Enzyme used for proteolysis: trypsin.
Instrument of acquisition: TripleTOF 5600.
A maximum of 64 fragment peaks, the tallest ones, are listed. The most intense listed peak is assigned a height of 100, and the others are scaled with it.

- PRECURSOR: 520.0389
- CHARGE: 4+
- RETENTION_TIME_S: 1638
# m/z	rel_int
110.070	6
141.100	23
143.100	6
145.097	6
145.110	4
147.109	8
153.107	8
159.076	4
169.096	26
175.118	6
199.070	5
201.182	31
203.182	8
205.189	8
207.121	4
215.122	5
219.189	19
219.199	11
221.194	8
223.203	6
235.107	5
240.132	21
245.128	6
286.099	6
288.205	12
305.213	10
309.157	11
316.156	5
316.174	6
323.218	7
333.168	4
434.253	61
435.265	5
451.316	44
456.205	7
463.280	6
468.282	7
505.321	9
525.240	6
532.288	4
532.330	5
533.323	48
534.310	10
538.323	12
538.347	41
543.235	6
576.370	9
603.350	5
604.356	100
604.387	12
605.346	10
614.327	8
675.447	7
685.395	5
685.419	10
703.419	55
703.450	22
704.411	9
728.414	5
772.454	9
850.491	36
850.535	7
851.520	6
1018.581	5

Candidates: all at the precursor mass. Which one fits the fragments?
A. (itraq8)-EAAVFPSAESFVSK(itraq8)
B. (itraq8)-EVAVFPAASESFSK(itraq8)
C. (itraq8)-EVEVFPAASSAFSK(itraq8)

Candidate B.

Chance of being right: 99%
Identified fragments: 141.100 = PA-CO internal, 159.076 = AS internal, 169.096 = PA internal, 235.107 = SF internal, 240.132 = PAA internal, 245.128 = FP internal, 305.213 = whole tag, 434.253 = b1, 451.316 = y1, 456.205 = PAASE internal, 505.321 = a2, 533.323 = b2, 538.347 = y2, 543.235 = PAASES internal, 576.370 = a3, 604.356 = b3, 614.327 = y9++, 685.419 = y3, 703.419 = b4, 772.454 = y4, 850.491 = b5, 1018.581 = b7